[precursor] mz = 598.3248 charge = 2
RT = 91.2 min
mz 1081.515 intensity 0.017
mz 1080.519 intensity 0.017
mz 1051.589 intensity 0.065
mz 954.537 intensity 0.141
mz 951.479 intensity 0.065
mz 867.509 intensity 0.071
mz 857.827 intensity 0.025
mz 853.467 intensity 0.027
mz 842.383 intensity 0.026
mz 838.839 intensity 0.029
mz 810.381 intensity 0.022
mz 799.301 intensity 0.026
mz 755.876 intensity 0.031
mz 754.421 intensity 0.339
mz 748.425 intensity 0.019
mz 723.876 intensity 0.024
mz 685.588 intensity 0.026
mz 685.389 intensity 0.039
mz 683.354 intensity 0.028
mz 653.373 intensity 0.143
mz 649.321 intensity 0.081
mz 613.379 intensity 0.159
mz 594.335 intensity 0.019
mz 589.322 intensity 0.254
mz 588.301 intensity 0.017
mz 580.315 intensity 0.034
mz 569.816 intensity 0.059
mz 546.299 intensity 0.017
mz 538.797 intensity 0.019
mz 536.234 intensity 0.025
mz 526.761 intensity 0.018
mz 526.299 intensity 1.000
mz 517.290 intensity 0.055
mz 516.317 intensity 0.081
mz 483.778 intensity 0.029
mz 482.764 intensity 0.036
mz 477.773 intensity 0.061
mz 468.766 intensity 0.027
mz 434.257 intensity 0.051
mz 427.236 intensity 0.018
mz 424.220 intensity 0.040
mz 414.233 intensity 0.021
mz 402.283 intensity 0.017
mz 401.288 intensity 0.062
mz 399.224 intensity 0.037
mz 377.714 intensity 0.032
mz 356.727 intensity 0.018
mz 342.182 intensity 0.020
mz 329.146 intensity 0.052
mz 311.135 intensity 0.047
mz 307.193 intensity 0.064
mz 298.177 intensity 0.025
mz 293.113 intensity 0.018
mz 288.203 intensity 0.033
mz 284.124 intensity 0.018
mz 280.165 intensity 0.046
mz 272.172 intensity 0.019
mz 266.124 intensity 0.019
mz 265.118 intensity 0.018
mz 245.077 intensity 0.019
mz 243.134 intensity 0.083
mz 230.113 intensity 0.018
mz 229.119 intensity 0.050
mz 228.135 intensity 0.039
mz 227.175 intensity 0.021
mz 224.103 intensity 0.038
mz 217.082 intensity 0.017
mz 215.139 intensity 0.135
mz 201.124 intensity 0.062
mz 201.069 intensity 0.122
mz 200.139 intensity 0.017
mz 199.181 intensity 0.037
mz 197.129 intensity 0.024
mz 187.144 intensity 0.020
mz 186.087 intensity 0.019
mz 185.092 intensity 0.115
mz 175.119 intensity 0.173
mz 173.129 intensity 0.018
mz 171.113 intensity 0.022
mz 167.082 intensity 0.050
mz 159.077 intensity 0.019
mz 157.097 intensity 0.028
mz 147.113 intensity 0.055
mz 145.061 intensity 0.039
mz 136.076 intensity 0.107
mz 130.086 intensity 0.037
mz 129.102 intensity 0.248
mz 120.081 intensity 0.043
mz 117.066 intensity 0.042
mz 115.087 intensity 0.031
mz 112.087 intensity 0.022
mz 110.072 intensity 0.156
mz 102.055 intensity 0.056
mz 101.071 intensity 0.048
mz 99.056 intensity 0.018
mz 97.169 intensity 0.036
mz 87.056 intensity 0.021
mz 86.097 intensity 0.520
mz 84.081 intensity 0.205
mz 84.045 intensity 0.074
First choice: GSPSITHDILR
Reliability: 99%
Calculated monoisotopic mass: 1194.6357 Da; Precursor error: -0.5 ppm; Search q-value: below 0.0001; Precursor neutral mass: 1194.635 Da; Order taken from the database: none
What each peak is:
526.299  y9^2
86.097  immonium L/I
754.421  y6
589.322  precursor-18^2
175.119  y1
110.072  immonium H
653.373  y5
954.537  y8
215.139  int. IT
185.092  int. SP
516.317  y4
867.509  y7
1051.589  y9
401.288  y3
201.124  int. SI
477.773  y8^2
569.816  y10^2
517.290  y9-18^2
329.146  b4
434.257  y7^2
229.119  int. DI
167.082  int. SP-18
311.135  b4-18
280.165  int. PSI-18
117.066  a2
424.220  b5-18
145.061  b2
224.103  b3-18
399.224  int. PSIT
199.181  int. IL-28
288.203  y2
377.714  y6^2
157.097  int. SP-28
468.766  y8-18^2
298.177  int. PSI
197.129  int. IT-18
112.087  immonium R-17
227.175  int. IL
187.144  int. IT-28
173.129  int. SI-28

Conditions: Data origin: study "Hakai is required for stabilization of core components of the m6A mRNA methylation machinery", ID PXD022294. Sample origin: Drosophila melanogaster. S2R+ cells depleted by dsRNA over 6 days, MG132 for 6 h before RIPA lysis; SILAC heavy/light lysates mixed 1:1, in-gel trypsin digestion, C18 StageTips; LC-MS/MS on Q Exactive Plus, MaxQuant quantification. Sample conditions: strain: S2R+; material: cells; genotype: control knockdown (lacZ dsRNA). Peptides were generated by digestion with trypsin. Instrument used: Q Exactive Plus. Fragmentation used: HCD.